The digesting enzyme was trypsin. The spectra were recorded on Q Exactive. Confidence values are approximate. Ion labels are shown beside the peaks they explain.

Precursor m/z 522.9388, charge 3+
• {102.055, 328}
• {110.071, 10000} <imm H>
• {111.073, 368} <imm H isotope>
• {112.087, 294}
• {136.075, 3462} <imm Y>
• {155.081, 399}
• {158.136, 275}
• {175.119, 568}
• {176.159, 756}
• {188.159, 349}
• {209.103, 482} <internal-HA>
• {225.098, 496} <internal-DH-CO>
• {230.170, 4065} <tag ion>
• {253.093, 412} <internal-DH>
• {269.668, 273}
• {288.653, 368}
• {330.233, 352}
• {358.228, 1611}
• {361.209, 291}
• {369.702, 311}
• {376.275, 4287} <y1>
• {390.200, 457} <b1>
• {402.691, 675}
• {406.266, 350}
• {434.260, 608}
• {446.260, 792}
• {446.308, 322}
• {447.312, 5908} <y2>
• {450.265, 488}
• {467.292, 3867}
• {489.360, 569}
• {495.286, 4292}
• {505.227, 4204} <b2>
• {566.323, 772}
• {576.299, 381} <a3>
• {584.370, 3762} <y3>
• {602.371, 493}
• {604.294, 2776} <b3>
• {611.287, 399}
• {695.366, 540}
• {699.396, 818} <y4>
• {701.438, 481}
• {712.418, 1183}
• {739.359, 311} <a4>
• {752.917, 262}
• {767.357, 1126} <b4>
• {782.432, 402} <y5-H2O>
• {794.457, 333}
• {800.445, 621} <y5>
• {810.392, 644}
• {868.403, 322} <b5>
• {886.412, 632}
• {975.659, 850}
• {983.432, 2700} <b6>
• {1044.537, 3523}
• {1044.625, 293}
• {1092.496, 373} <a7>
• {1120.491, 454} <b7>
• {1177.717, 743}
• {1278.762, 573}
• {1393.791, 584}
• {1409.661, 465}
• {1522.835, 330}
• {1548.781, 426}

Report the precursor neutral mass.
By the relation M = (m/z − 1.00728) × 3, M is 1565.795 Da.

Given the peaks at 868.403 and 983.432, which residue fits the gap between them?
Gap of 115.029 observed, consistent with residue mass 115.027 for aspartate (D).

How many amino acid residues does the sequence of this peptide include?
Residue count: 9.

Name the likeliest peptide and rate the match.
(tmt)-C(cam)DVYTDHAK(tmt), probability 99%

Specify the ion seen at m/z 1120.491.
The ion b7 gives the peak at m/z 1120.491; it corresponds to the first 7 residues (CDVYTDH), charge 1+.

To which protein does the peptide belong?
Actin-interacting protein 1 (NEMVEDRAFT_v1g164461, A7RZB4), residues 51 to 59.

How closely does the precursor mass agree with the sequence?
Error +2.0 ppm vs. calculated m/z 522.9377.

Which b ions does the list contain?
b1, b2, b3, b4, b5, b6 and b7.